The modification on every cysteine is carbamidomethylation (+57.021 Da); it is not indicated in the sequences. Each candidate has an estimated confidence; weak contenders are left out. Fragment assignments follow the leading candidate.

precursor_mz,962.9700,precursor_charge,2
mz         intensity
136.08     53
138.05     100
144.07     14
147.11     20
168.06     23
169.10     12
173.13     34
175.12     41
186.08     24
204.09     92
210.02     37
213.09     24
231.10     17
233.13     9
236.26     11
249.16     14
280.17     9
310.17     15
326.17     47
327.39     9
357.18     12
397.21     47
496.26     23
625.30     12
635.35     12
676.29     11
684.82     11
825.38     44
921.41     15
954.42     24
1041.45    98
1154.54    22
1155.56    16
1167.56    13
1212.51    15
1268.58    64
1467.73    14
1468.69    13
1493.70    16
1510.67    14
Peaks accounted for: y1 +K 147.11, y2 +Y 310.17, y3 +W 496.26, y4 +E 625.30, y6 +AE 825.38, y7 +E 954.42, y8 +S 1041.45, y9 +I 1154.54, y10 +N 1268.58, b2 +ET 231.10, y12-NH3 1493.70, b2-H2O 213.09, b3-H2O 326.17, b4-H2O 397.21, imm Y 136.08
Best match: ETIAAK[+43.0058]NISEAEEWYK
Conf.: very high
Next best: nothing close
Modifications: carbamylation on K6
Theoretical neutral mass: 1923.9214 Da
Share of listed intensity explained: 48%
Observed mass: 1923.925 Da
Order not shown by the fragments: E1-T2, I3-K6, A11-E12

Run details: In terms of species, the sample is from Homo sapiens. Sample conditions: material: saphenous vein tissue; clinical group: normal saphenous vein; extract: 4 M guanidine hydrochloride extract. Fragment ions were generated by HCD.